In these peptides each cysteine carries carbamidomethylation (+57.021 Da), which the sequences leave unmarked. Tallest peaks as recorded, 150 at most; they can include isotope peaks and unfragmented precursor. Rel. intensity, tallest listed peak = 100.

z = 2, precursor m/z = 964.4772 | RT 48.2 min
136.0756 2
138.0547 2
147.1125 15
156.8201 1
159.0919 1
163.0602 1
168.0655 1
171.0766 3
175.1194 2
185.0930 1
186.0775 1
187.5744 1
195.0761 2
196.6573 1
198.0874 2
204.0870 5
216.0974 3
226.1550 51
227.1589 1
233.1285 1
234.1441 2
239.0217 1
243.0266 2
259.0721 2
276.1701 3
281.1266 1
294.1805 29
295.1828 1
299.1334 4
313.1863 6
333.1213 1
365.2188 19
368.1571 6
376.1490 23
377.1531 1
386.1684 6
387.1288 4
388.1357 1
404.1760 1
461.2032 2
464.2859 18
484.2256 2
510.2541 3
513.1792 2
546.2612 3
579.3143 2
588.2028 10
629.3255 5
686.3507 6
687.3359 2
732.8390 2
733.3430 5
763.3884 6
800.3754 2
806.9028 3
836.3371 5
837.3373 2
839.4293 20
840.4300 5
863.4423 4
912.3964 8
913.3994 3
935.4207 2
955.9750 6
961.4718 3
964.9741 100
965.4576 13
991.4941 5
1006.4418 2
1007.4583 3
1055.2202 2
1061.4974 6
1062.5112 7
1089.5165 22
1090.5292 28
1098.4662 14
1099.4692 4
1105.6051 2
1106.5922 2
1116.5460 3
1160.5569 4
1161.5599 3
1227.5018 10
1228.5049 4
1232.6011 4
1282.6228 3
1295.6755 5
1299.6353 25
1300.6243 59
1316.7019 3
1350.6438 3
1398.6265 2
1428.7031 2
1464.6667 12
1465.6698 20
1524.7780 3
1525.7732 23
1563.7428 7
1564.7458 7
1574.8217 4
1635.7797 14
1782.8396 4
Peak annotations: imm. Y (136.0756); y1 (147.1125); b3-H2O (198.0874); b3 (216.0974); y2-H2O (276.1701); y2 (294.1805); y2 iso1 (295.1828); b4-H2O (299.1334); int SPK (313.1863); y3 (365.2188); int PYD (376.1490); int PYD iso1 (377.1531); b5-H2O (386.1684); b5 (404.1760); int PSFE (461.2032); y4 (464.2859); y5 (579.3143); b7 (629.3255); int PKPSFE (686.3507); b14++ (732.8390); y7 (839.4293); y7 iso1 (840.4300); precursor-NH3++ (955.9750); b11 (1089.5165); b11 iso1 (1090.5292); y11 (1299.6353); b14 (1464.6667); b14 iso1 (1465.6698); y13 (1524.7780); b15 (1563.7428); b15 iso1 (1564.7458); y16-NH3 (1782.8396)
Possible sequences: {"AGSTSPKPSFEPYDVAFK": "very strong"}
Elemental formula: C89H130N20O28
Error: +1.8 ppm
Intensity explained: 39%
Protein: NmrA-like domain-containing protein (SMACR_07474, A0A8S8ZJ84)
Taxon: Sordaria macrospora
Order not shown by the fragments: A1-S3, T4-S5, P6-K7, P8-E11, P12-Y13

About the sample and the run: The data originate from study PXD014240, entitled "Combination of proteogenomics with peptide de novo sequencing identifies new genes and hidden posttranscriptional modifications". The origin of the sample is Sordaria macrospora. Protease for the digest: trypsin.